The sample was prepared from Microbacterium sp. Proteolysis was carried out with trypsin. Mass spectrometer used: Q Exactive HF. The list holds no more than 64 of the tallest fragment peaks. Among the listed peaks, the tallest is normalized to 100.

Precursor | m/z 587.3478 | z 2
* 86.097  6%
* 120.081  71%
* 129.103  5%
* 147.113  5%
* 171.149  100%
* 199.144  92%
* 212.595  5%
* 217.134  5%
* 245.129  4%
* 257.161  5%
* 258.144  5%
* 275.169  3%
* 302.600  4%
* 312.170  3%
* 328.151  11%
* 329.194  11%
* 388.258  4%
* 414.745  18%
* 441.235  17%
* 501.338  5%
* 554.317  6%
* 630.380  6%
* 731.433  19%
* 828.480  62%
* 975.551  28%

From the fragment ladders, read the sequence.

Precursor: m/z 587.3478; charge: 2+; neutral mass: 1172.681 Da.

Series: y; read from: C-terminus; start: water plus a proton (19.018):
y1 147.113: +128.095 = K
y2 275.169: +128.056 = Q
y3 388.258: +113.089 = L/I
y4 501.338: +113.080 = L/I
y5 630.380: +129.042 = E
y6 731.433: +101.053 = T
y7 828.480: +97.047 = P
y8 975.551: +147.071 = F
Last y ion to whole peptide (MH+): 198.14 = a mass that would fit V + V

Result: (198.14 Da)FPTELLQK, incomplete where a mass is shown. Read L as L or I.

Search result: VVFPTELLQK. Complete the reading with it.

198.14 Da is VV, whose residues add up to 198.137.
The whole peptide comes to 1172.681 Da, against 1172.681 measured.

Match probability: 99%
Peak labels:
86.10,L/I immonium
120.08,F immonium
129.10,y1-H2O+
147.11,y1+
171.15,a2+
199.14,b2+
217.13,int(FP-CO)
245.13,int(FP)
257.16,y2-H2O+
258.14,y2-NH3+
275.17,y2+
328.15,int(PTE)
388.26,y3+
414.75,y7++
441.24,int(PTEL)
501.34,y4+
554.32,int(PTELL)
630.38,y5+
731.43,y6+
828.48,y7+
975.55,y8+